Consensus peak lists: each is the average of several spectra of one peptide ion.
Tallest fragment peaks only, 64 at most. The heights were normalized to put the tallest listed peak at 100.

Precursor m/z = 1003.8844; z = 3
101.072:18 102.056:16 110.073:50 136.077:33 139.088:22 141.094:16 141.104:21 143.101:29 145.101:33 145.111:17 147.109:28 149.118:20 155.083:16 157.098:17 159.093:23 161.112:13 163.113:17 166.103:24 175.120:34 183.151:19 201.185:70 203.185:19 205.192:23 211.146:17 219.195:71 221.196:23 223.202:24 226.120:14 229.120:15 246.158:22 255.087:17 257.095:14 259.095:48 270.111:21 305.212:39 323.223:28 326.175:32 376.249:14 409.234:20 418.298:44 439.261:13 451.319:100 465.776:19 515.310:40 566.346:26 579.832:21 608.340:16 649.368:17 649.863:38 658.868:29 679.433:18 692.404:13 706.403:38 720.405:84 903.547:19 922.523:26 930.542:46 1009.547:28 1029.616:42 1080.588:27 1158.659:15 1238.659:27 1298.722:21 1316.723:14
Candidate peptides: {"[+304.2054]-LC[+57.0215]AAPLVEGTLAATVSAASGADIDK[+304.2054]": "99%"}
Chemical formula: C116[13C]14H221N33[15N]2O43S; Calculated mass: 3008.6314 Da; Stretches of unproven order: C2-A3, P5-L6, G9-T10, L11-V15, S16-A17, G20-D22
Matched peaks: 451.319 (y1), 566.346 (y2), 679.433 (y3), 922.523 (y6), 1009.547 (y7), 1080.588 (y8), 1238.659 (y10), 418.298 (b1), 649.368 (b3), 720.405 (b4), 930.542 (b6), 1029.616 (b7), 1158.659 (b8), 1316.723 (b10), 1298.722 (b10-18), 692.404 (a4), 439.261 (int PLVE), 102.056 (immonium E), 305.212 (tag ion)

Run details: Source organism: Escherichia coli. Fragmentation mode: HCD.